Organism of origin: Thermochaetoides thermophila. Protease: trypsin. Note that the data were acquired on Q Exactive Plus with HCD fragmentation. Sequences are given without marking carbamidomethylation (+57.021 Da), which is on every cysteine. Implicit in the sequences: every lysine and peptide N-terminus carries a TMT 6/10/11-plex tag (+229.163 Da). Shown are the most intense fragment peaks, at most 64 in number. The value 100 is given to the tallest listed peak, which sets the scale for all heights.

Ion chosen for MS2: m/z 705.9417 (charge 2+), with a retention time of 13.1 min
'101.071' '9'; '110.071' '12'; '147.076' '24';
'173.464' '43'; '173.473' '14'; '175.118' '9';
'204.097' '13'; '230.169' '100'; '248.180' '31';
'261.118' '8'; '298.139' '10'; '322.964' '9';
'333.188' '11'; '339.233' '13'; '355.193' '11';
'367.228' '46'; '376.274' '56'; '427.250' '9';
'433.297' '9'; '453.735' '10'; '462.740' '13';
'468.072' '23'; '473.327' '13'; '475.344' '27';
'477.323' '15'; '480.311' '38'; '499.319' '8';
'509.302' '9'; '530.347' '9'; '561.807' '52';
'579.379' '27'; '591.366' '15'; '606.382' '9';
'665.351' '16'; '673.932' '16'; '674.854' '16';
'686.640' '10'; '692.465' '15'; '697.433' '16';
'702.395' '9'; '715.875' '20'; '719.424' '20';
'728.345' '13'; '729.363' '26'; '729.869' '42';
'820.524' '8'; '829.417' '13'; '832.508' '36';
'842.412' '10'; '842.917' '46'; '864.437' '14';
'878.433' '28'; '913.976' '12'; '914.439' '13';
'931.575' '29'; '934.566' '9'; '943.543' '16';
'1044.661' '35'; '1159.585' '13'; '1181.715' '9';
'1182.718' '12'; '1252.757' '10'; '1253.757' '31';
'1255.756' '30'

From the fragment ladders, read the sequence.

The 2+ precursor ion, m/z 705.9417, has neutral mass 1409.869 Da.

With water plus a proton (19.018) as the starting point, the y ladder from the C-terminus reads:
y1 376.274: +357.256 = K(+229.16)
y2 477.323: +101.049 = T
y3 591.366: +114.043 = N
y4 719.424: +128.058 = Q
y5 832.508: +113.084 = L/I
y6 931.575: +99.067 = V
y7 1044.661: +113.086 = L/I
Gap from the last y ion to MH+: 366.22 = H with the terminal +229.16

Start at 1.007 (a proton) and follow the b series from the N-terminus:
b1 367.228: +366.221 = H with the terminal +229.16
b2 480.311: +113.083 = L/I
b3 579.379: +99.068 = V
b4 692.465: +113.086 = L/I
b5 820.524: +128.059 = Q
b6 934.566: +114.042 = N
From the end of the b ladder to the whole peptide (MH+, less water): 458.30 = a gap that fits K(+229.16) + T (order open)

The peptide HLVIQNTK is the match, with a theoretical mass of 1409.876 Da. Caveat: nothing in these steps tells L from I.

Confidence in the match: 99%
Ions assigned: immonium Q at 101.07; immonium H at 110.07; intact tag at 230.17; a1+ at 339.23; b1+ at 367.23; y1+ at 376.27; y2+ at 477.32; b2+ at 480.31; b7-H2O++ at 509.30; b3+ at 579.38; y3+ at 591.37; b4+ at 692.47; parent-NH3++ at 697.43; y4-NH3+ at 702.40; y4+ at 719.42; b5+ at 820.52; y5+ at 832.51; y6+ at 931.58; b6+ at 934.57; y7+ at 1044.66